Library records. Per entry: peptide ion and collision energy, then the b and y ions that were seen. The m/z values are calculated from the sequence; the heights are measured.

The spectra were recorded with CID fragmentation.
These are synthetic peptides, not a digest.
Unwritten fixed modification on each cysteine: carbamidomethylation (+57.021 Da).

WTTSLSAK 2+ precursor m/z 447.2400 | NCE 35
147.113|41 [y1], 218.150|58 [y2],
253.153|11 [y5^2], 288.134|327 [b2],
303.676|7 [y6^2], 305.182|143 [y3],
354.200|8 [y7^2], 389.182|12 [b3],
418.266|44 [y4], 476.214|7 [b4],
505.298|102 [y5], 589.298|28 [b5],
606.346|999 [y6], 676.330|25 [b6],
707.393|226 [y7], 747.367|24 [b7]

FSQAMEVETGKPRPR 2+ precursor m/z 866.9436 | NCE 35
272.172|145 [y2], 363.166|75 [b3],
406.248|88 [y7^2], 428.273|48 [y3],
434.203|115 [b4], 470.770|13 [y8^2],
520.304|350 [y9^2], 525.326|420 [y4],
565.244|59 [b5], 584.825|90 [y10^2],
650.346|272 [y11^2], 653.311|138 [b12^2],
653.421|138 [y5], 685.864|236 [y12^2],
694.286|154 [b6], 710.442|315 [y6],
731.361|51 [b13^2], 749.893|202 [y13^2],
779.888|52 [b14^2], 793.355|361 [b7],
793.409|361 [y14^2], 811.490|999 [y7],
922.398|216 [b8], 940.532|233 [y8],
1023.445|156 [b9], 1039.601|466 [y9],
1080.467|53 [b10], 1168.643|145 [y10],
1208.562|41 [b11], 1299.684|110 [y11],
1305.614|28 [b12], 1370.721|54 [y12],
1461.715|316 [b13], 1498.779|12 [y13],
1558.768|80 [b14], 1585.812|5 [y14]

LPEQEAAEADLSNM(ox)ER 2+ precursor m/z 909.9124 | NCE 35
304.162|25 [y2], 340.187|32 [b3],
451.197|81 [y3], 468.245|91 [b4],
540.735|5 [y9^2], 565.240|181 [y4],
576.253|3 [y10^2], 597.288|256 [b5],
611.772|11 [y11^2], 652.272|703 [y5],
668.325|242 [b6], 676.293|5 [y12^2],
739.362|206 [b7], 740.323|62 [y13^2],
765.356|860 [y6], 804.844|23 [y14^2],
853.370|591 [y15^2], 868.405|531 [b8],
880.383|792 [y7], 939.442|194 [b9],
951.420|999 [y8], 1054.469|692 [b10],
1080.463|984 [y9], 1151.500|902 [y10],
1167.553|235 [b11], 1222.537|910 [y11],
1254.585|79 [b12], 1351.579|370 [y12],
1368.628|35 [b13], 1479.638|121 [y13],
1515.663|27 [b14], 1608.681|128 [y14],
1644.706|77 [b15], 1705.733|8 [y15]

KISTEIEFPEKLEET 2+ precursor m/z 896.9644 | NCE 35
329.218|14 [b3], 378.151|11 [y3],
401.221|2 [b7^2], 423.216|3 [y7^2],
430.266|13 [b4], 491.235|19 [y4],
523.282|20 [b9^2], 559.309|77 [b5],
561.272|17 [y9^2], 587.803|20 [b10^2],
617.814|4 [y10^2], 619.330|136 [y5],
651.851|38 [b11^2], 672.393|201 [b6],
682.335|7 [y11^2], 708.393|210 [b12^2],
732.859|13 [y12^2], 748.372|48 [y6],
772.914|677 [b13^2], 776.375|4 [y13^2],
801.435|422 [b7], 832.917|13 [y14^2],
837.435|999 [b14^2], 845.425|856 [y7],
948.504|977 [b8], 992.494|487 [y8],
1045.556|42 [b9], 1121.536|222 [y9],
1174.599|283 [b10], 1234.620|205 [y10],
1302.694|189 [b11], 1363.663|49 [y11],
1415.778|120 [b12], 1464.710|47 [y12],
1544.821|75 [b13], 1551.742|198 [y13],
1664.827|61 [y14], 1673.863|3 [b14]

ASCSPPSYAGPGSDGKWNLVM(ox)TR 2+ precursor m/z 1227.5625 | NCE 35
406.139|11 [b4], 423.202|32 [y3],
503.192|4 [b5], 522.270|40 [y4],
600.245|11 [b6], 635.354|23 [y5],
661.830|6 [y11^2], 687.277|25 [b7],
690.340|4 [y12^2], 749.397|84 [y6],
760.328|9 [b16^2], 802.896|10 [y15^2],
850.340|106 [b8], 853.367|7 [b17^2],
884.428|22 [y16^2], 910.389|1 [b18^2],
921.377|110 [b9], 927.944|44 [y17^2],
935.477|169 [y7], 966.931|8 [b19^2],
976.470|34 [y18^2], 978.399|60 [b10],
1016.465|140 [b20^2], 1024.997|999 [y19^2],
1063.572|31 [y8], 1068.513|197 [y20^2],
1075.451|10 [b11], 1120.593|650 [y9],
1132.473|56 [b12], 1148.528|102 [y21^2],
1192.044|41 [y22^2], 1219.505|14 [b13],
1235.620|22 [y10], 1322.652|33 [y11],
1334.532|212 [b14], 1379.674|22 [y12],
1391.553|6 [b15], 1476.726|199 [y13],
1519.648|29 [b16], 1533.748|395 [y14],
1604.785|236 [y15], 1705.728|51 [b17],
1767.848|49 [y16], 1819.770|24 [b18],
1854.880|42 [y17], 1932.854|26 [b19],
1951.933|37 [y18]

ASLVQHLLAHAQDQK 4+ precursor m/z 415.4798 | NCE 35
138.089|1 [y2^2], 147.113|1 [y1],
159.076|54 [b2], 242.789|1 [y6^3],
266.468|3 [y7^3], 272.160|1 [b3],
275.171|81 [y2], 295.151|7 [y5^2],
318.677|2 [b6^2], 341.858|1 [y9^3],
357.542|4 [b10^3], 363.680|4 [y6^2],
371.229|8 [b4], 375.219|2 [b7^2],
381.221|1 [b11^3], 387.544|11 [y10^3],
390.198|1 [y3], 399.199|2 [y7^2],
430.230|36 [y11^3], 431.761|2 [b8^2],
462.249|126 [b13^3], 463.253|317 [y12^3],
499.287|7 [b5], 500.948|999 [y13^3],
504.935|7 [b14^3], 512.283|15 [y9^2],
518.257|2 [y4], 529.958|322 [y14^3],
535.809|8 [b10^2], 580.812|18 [y10^2],
589.294|5 [y5], 636.346|10 [b6],
644.841|17 [y11^2], 694.376|5 [y12^2],
726.353|1 [y6], 749.430|1 [b7],
797.390|1 [y7]

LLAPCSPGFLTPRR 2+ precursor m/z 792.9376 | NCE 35
227.175|17 [b2], 298.213|22 [b3],
331.220|9 [y2], 395.265|12 [b4],
423.751|7 [y7^2], 428.273|56 [y3],
472.277|72 [y8^2], 515.793|86 [y9^2],
529.320|49 [y4], 555.296|19 [b5],
595.809|41 [y10^2], 642.328|47 [b6],
642.405|47 [y5], 644.335|999 [y11^2],
679.854|487 [y12^2], 705.882|21 [b13^2],
736.396|65 [y13^2], 739.381|35 [b7],
796.402|2 [b8], 846.494|32 [y7],
943.471|159 [b9], 943.547|159 [y8],
1030.579|59 [y9], 1056.555|22 [b10],
1157.602|22 [b11], 1190.610|18 [y10],
1254.655|3 [b12], 1287.663|70 [y11],
1358.700|21 [y12], 1410.756|141 [b13],
1471.784|1 [y13]

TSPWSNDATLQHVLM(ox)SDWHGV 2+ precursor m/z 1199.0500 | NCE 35
472.219|20 [b4], 498.246|335 [y4],
559.251|4 [b5], 613.273|78 [y5],
673.294|50 [b6], 700.305|221 [y6],
719.341|13 [b13^2], 719.351|13 [y12^2],
775.884|4 [b14^2], 788.321|103 [b7],
805.393|52 [y14^2], 847.340|272 [y7],
849.401|11 [b15^2], 859.358|35 [b8],
862.907|22 [y15^2], 919.928|64 [y16^2],
950.431|30 [b17^2], 960.406|568 [b9],
960.424|568 [y8], 963.444|320 [y17^2],
1056.484|120 [y18^2], 1059.493|306 [y9],
1073.490|809 [b10], 1112.000|999 [b19^2],
1201.548|25 [b11], 1324.610|246 [y11],
1338.607|257 [b12], 1437.676|803 [b13],
1437.694|803 [y12], 1538.742|229 [y13],
1550.760|440 [b14], 1609.779|517 [y14],
1697.795|251 [b15], 1724.806|103 [y15],
1784.827|46 [b16], 1838.849|73 [y16],
1899.854|599 [b17], 1925.881|55 [y17]

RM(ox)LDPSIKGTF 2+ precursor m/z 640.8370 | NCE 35
267.134|9 [y2], 283.171|1 [y5^2],
304.144|3 [b2], 315.157|6 [b5^2],
324.155|13 [y3], 358.673|3 [b6^2],
375.213|1 [y7^2], 415.215|2 [b7^2],
417.228|11 [b3], 452.250|182 [y4],
479.263|13 [b8^2], 489.269|3 [y9^2],
507.774|99 [b9^2], 532.255|999 [b4],
558.298|232 [b10^2], 562.786|1 [y10^2],
565.334|31 [y5], 629.308|8 [b5],
652.366|15 [y6], 716.340|79 [b6],
749.419|789 [y7], 829.424|498 [b7],
864.446|5 [y8], 957.519|120 [b8],
977.530|2 [y9], 1014.540|6 [b9],
1115.588|1 [b10], 1124.566|4 [y10]

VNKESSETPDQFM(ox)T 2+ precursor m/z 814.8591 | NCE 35
267.101|28 [y2], 342.214|16 [b3],
387.685|1 [b7^2], 414.169|50 [y3],
438.209|1 [b8^2], 471.256|52 [b4],
542.228|44 [y4], 544.249|6 [b10^2],
558.288|75 [b5], 608.278|4 [b11^2],
645.320|55 [b6], 657.255|16 [y5],
681.812|12 [b12^2], 708.303|60 [y12^2],
754.308|999 [y6], 755.330|647 [b13^2],
765.325|47 [y13^2], 774.363|470 [b7],
855.355|519 [y7], 875.411|626 [b8],
972.463|10 [b9], 984.398|42 [y8],
1071.430|93 [y9], 1087.490|99 [b10],
1158.462|59 [y10], 1215.549|91 [b11],
1287.505|40 [y11], 1362.617|79 [b12],
1415.599|20 [y12], 1529.642|1 [y13]